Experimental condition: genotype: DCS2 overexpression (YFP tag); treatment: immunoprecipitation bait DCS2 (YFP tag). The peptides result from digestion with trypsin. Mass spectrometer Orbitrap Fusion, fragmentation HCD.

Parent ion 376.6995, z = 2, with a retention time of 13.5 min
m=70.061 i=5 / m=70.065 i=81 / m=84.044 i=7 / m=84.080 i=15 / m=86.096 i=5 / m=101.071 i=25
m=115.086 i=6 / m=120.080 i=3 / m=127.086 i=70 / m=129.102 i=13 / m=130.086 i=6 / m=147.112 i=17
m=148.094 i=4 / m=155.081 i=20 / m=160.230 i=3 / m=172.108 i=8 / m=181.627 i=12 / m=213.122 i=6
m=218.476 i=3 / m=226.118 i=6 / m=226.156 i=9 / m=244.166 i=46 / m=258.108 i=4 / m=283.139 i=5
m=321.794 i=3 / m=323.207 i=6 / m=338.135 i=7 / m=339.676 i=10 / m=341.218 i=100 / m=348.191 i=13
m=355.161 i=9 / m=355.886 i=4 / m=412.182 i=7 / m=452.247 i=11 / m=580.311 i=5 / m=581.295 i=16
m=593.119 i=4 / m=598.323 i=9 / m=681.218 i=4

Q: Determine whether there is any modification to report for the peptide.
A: None to report.

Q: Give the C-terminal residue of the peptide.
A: The residue is lysine (K).

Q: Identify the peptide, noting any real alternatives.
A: GPQEPPK
Est. probability: 99%

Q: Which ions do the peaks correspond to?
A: {"341.218": "y3", "70.065": "imm P", "127.086": "a2", "244.166": "y2", "101.071": "imm Q", "155.081": "b2", "147.112": "y1", "581.295": "y5-NH3", "84.080": "imm K-NH3", "348.191": "y6++", "129.102": "y1-H2O", "452.247": "y4-H2O", "339.676": "y6-NH3++", "226.156": "y2-H2O", "598.323": "y5", "355.161": "PQE internal", "84.044": "imm E-H2O", "412.182": "b4", "130.086": "y1-NH3", "323.207": "y3-H2O", "226.118": "PQ internal", "580.311": "y5-H2O", "283.139": "b3", "258.108": "QE internal"}

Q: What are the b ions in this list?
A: b2, b3 and b4.